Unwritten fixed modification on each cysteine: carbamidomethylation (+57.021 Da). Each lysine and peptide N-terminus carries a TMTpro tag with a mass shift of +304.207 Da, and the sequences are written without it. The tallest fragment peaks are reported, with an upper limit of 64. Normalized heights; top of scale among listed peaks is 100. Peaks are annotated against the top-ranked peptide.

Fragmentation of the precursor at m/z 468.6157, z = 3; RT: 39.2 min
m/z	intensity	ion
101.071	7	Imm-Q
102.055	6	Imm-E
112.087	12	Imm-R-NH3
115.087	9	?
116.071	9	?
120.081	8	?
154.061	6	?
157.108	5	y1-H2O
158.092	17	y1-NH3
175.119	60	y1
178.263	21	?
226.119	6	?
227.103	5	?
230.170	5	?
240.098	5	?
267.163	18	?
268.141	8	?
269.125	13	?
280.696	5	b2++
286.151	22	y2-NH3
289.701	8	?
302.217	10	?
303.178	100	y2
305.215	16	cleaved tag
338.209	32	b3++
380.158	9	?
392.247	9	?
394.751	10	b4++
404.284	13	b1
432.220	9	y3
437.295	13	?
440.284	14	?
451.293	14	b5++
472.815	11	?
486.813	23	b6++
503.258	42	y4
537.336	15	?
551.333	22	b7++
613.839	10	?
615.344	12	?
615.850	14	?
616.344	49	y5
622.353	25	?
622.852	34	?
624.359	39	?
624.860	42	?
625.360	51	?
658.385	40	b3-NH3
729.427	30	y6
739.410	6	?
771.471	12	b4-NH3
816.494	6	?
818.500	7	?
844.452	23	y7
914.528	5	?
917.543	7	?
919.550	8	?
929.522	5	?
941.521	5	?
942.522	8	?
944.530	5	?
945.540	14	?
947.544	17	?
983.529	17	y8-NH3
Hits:
  VRDLLAEQR (firm)
Mods: only the fixed ones | Theoretical neutral mass: 1402.8217 Da | Mass error: +2.5 ppm | Intensity explained: 53% | Bond coverage: 8 of 8 | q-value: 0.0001 | Organism: Mus musculus | Measured neutral mass: 1402.825 Da | Residues whose order the peaks leave open: none

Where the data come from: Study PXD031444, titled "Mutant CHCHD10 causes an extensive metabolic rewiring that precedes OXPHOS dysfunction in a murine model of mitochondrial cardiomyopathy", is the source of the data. The sample derives from Mus musculus. The sample: material: heart. Protease: trypsin. Instrument: Orbitrap Fusion Lumos, HCD.